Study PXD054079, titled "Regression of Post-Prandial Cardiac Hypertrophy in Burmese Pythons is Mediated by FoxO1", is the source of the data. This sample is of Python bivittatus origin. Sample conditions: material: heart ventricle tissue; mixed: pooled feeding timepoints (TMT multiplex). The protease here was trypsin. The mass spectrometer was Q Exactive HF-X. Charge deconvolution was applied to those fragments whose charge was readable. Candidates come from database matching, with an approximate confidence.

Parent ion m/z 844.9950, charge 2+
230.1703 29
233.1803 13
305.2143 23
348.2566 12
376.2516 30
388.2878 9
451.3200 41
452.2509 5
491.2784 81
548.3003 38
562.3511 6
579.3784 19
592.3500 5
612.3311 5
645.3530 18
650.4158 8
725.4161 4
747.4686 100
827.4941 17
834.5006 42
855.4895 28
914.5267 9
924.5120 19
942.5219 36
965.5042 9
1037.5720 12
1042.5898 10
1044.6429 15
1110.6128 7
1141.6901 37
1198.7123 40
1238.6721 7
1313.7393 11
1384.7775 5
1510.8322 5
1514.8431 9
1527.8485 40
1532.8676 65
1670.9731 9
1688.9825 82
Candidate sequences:
1. [+304.2071]-ADGPPLSPAQK[+304.2071] (99%)
Modifications: a TMTpro tag on the N-terminus and a TMTpro tag on K11; Calculated mass: 1687.9754 Da; Mass error: +0.0 ppm; Intensity explained: 76%; Bonds covered: 9 of 10; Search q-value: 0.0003; Source protein: Microtubule-associated protein (MAP4, A0A9F5IVT9); Residues the ladder does not order: P5-L6
Fragment ions:
230.1703 29 none
233.1803 13 none
305.2143 23 tag ion
348.2566 12 a1
376.2516 30 b1
388.2878 9 none
451.3200 41 y1
452.2509 5 none
491.2784 81 b2
548.3003 38 b3
562.3511 6 y2-NH3
579.3784 19 y2
592.3500 5 none
612.3311 5 none
645.3530 18 b4
650.4158 8 y3
725.4161 4 none
747.4686 100 y4
827.4941 17 a6
834.5006 42 y5
855.4895 28 b6
914.5267 9 a7
924.5120 19 b7-H2O
942.5219 36 b7
965.5042 9 none
1037.5720 12 none
1042.5898 10 none
1044.6429 15 y7
1110.6128 7 b9
1141.6901 37 y8
1198.7123 40 y9
1238.6721 7 b10
1313.7393 11 y10
1384.7775 5 none
1510.8322 5 none
1514.8431 9 none
1527.8485 40 none
1532.8676 65 none
1670.9731 9 none
1688.9825 82 parent